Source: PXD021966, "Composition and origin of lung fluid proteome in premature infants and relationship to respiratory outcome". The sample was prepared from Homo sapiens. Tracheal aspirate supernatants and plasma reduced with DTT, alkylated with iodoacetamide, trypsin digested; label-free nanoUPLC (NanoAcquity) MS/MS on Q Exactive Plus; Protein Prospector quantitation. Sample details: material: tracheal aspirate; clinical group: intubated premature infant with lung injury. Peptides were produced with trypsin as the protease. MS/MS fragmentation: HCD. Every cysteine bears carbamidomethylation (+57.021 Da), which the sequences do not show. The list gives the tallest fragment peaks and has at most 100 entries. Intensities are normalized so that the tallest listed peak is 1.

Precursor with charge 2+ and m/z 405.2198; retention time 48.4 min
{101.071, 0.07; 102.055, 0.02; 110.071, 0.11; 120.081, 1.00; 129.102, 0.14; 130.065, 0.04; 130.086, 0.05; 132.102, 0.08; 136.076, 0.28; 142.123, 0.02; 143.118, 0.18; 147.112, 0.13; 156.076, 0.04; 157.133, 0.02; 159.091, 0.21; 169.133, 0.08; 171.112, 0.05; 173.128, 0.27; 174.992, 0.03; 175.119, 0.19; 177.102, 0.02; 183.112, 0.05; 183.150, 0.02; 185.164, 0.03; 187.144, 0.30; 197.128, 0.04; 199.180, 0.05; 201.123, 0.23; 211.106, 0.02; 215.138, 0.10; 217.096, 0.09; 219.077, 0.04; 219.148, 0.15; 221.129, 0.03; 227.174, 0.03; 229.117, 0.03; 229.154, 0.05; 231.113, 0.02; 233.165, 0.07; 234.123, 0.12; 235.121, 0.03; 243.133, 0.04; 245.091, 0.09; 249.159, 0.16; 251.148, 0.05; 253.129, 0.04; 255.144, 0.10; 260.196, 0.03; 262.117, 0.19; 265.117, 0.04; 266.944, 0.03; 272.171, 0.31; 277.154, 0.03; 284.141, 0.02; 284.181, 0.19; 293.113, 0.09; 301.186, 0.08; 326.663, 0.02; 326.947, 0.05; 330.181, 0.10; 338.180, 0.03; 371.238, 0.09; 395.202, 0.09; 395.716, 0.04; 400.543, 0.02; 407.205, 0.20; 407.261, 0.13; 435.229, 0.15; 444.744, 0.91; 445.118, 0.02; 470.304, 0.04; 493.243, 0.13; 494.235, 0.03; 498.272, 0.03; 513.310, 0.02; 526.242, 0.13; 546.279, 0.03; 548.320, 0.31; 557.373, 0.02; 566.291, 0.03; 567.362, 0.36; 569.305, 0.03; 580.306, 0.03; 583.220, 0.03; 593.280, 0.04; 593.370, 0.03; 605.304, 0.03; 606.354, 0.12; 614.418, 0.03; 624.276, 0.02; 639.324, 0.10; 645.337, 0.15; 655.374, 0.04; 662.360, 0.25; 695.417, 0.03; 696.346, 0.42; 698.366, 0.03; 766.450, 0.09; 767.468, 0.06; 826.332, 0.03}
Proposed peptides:
* IGLMGYR	high, 90%
Modified residues: none
Intensity explained: 14%
Protein match: Grancalcin (GCA, P28676)
Species: Homo sapiens
Neutral mass: 808.425 Da
Peptide ends: one end was not made by the enzyme
Order taken from the database: none
Annotated peaks: 175.12 y1, 338.18 y2, 395.20 y3, 526.24 y4, 639.32 y5, 696.35 y6, 171.11 b2, 143.12 a2, 136.08 immonium Y